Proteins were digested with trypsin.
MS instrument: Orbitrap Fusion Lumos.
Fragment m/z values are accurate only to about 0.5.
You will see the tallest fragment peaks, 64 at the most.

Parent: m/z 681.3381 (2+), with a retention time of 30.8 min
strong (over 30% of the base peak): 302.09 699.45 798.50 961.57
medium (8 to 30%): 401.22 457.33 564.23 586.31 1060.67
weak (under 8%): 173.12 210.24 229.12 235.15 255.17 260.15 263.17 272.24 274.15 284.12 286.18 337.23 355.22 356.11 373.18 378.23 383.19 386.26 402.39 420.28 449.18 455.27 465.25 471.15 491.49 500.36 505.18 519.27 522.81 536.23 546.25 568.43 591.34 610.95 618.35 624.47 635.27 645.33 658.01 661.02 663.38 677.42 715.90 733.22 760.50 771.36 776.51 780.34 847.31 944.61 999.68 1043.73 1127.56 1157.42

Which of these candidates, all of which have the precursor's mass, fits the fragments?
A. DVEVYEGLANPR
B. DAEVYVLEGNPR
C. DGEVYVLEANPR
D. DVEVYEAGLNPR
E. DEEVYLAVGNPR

It is C, DGEVYVLEANPR. b and y ions matched in the spectrum: 4 for A, 3 for B, 14 for C, 3 for D and 2 for E.

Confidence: 99%
Annotation: 272.24 [y2+], 386.26 [y3+], 457.33 [y4+], 586.31 [y5+], 699.45 [y6+], 798.50 [y7+], 961.57 [y8+], 1060.67 [y9+], 173.12 [b2+], 302.09 [b3+], 401.22 [b4+], 564.23 [b5+], 663.38 [b6+], 284.12 [b3-H2O+], 383.19 [b4-H2O+], 546.25 [b5-H2O+], 274.15 [a3+], 373.18 [a4+], 536.23 [a5+], 635.27 [a6+], 402.39 [b4+ M+1]